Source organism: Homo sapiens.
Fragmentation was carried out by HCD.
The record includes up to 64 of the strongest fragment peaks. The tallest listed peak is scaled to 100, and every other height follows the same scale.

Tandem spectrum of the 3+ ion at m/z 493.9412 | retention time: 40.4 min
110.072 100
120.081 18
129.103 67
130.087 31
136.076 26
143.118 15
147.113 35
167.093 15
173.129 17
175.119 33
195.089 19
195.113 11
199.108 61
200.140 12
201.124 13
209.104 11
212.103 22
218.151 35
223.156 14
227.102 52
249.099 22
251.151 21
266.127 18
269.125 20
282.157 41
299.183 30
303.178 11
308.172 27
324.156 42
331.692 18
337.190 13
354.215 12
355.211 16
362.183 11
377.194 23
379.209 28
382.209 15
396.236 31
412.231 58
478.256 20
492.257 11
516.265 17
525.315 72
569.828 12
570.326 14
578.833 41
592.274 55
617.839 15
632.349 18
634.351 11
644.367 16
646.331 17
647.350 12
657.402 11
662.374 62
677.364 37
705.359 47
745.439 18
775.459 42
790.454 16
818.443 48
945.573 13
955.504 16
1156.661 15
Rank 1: PPEPNGILHIGHAK
Est. probability: 99%
Other possibilities: none
Chemical formula: C67H106N20O18
Precursor error: +1.6 ppm
Matched intensity: 74%
Cleavages seen: 11 of 13
Protein match: Glutamine--tRNA ligase (QARS1, P47897)
Residues: 269-282
Organism: Homo sapiens
Neutral mass: 1478.802 Da
Residues whose order the peaks leave open: P4-N5
Interpreted peaks:
  110.072 immonium H
  129.103 y1-H2O
  130.087 y1-NH3
  147.113 y1
  167.093 internal-GH-CO
  195.089 internal-GH
  195.113 b2
  199.108 internal-PE-CO
  200.140 y2-H2O
  201.124 y2-NH3
  209.104 internal-HA
  212.103 internal-PN
  218.151 y2
  223.156 internal-LH-CO
  227.102 internal-PE
  251.151 internal-LH
  266.127 internal-GHA
  269.125 internal-PNG
  308.172 internal-HIG
  324.156 b3
  331.692 y6^2
  355.211 y3
  379.209 internal-IGHA
  382.209 internal-PNGI
  412.231 y4
  478.256 b9^2
  525.315 y5
  570.326 y11-NH3^2
  578.833 y11^2
  592.274 b6
  632.349 internal-PNGILH
  634.351 y12-H2O^2
  662.374 y6
  677.364 a7
  705.359 b7
  775.459 y7
  818.443 b8
  945.573 y9
  955.504 b9
  1156.661 y11